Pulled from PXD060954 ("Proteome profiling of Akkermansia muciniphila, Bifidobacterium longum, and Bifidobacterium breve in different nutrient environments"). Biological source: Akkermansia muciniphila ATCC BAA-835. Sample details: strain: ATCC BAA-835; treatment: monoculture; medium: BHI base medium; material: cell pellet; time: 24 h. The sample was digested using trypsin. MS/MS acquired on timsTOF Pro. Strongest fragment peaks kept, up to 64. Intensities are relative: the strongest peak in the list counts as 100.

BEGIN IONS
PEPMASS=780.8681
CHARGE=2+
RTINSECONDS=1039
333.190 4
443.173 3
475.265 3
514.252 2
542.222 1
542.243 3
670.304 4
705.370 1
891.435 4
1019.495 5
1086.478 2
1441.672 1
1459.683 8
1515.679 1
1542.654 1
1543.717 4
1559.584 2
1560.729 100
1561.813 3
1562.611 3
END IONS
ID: TPEDVQGEMVAAWK [high, 99%]
Precursor mass error: -4.7 ppm | Protein: SLA1 homology domain-containing protein (Amuc_0137, B2ULT7) | Taxon: Akkermansia muciniphila | Neutral mass: 1559.722 Da
Marked peaks: y2+ at 333.190 | b4+ at 443.173 | y4+ at 475.265 | a5+ at 514.252 | b5+ at 542.243 | b6+ at 670.304 | y6+ at 705.370 | y8+ at 891.435 | y9+ at 1019.495 | b10+ at 1086.478 | y13-H2O+ at 1441.672 | y13+ at 1459.683 | parent+ at 1560.729